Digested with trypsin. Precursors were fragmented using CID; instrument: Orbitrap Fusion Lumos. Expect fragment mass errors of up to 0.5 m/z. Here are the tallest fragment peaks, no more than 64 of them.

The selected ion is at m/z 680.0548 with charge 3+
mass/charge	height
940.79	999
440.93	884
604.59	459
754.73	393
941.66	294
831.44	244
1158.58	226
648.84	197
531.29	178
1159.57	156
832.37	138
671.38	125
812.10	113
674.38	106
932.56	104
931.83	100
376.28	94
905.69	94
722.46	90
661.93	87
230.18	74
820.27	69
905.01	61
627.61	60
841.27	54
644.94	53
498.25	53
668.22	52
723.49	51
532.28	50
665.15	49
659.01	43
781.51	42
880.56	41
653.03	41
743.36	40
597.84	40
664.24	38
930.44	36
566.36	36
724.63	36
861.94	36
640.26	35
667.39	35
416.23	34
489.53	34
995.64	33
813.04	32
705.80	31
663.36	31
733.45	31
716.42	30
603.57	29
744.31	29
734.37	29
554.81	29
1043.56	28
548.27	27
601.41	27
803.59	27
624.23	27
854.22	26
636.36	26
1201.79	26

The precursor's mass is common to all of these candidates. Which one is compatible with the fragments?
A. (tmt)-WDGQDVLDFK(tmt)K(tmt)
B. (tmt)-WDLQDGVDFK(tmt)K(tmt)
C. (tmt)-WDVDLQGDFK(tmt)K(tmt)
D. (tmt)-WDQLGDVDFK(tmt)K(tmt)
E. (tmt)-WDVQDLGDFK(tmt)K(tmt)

It is A, (tmt)-WDGQDVLDFK(tmt)K(tmt). Matched b and y ions: 18 for A, 14 for B, 13 for C, 15 for D and 13 for E.

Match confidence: 99%
Fragment assignments:
y1: 376.28
y3 2+: 440.93
b2: 531.29
b2 isotope: 532.28
y5 2+: 554.81
y6 2+: 604.59
y7 2+: 661.93
p-H2O 3+: 674.38
y2: 733.45
y9 2+: 754.73
y10 2+: 812.10
b5: 831.44
b5 isotope: 832.37
y3: 880.56
b6: 930.44
y4: 995.64
b7: 1043.56
b8: 1158.58
b8 isotope: 1159.57